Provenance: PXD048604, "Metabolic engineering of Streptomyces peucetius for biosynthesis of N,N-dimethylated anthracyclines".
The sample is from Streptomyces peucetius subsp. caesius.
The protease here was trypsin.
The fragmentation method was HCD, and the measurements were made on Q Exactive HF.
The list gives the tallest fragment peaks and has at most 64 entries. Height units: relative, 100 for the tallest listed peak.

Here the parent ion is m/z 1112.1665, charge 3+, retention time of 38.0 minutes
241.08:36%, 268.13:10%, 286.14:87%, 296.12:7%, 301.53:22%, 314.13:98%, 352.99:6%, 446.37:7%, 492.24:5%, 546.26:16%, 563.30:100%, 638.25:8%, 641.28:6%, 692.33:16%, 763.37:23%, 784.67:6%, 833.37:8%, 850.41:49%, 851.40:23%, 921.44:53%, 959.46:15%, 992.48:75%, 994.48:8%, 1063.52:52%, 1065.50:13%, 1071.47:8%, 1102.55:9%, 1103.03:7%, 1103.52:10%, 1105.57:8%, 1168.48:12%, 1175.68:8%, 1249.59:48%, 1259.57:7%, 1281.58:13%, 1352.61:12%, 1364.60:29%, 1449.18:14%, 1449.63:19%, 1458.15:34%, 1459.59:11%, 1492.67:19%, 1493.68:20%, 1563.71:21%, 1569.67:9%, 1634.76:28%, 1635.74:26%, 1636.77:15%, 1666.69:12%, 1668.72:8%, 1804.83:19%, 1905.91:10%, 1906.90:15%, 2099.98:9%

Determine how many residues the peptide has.
Its length is 31 residues.

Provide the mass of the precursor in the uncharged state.
Multiplying (m/z − 1.00728) by 3 gives a neutral mass of 3333.478 Da.

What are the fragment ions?
296.12 [int TPD-H2O], 314.13 [int TPD], 546.26 [y4-NH3], 563.30 [y4], 692.33 [y5], 763.37 [y6], 833.37 [y7-NH3], 850.41 [y7], 921.44 [y8], 992.48 [y9], 1063.52 [y10], 1249.59 [y11], 1259.57 [y24++], 1364.60 [y12], 1449.18 [y28-H2O++], 1449.63 [y28-NH3++], 1458.15 [y28++], 1492.67 [y13], 1493.68 [y13 isotope], 1563.71 [y14], 1634.76 [y15], 1804.83 [y17], 1905.91 [y18], 1906.90 [y18 isotope], 2099.98 [y20]

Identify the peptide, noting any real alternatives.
{"[+42.0106]-M[+15.9949]ETPDNATESTGHTGIAAQDWAAASAEPQYR": "good, 90%"}

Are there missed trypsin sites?
Count: 0.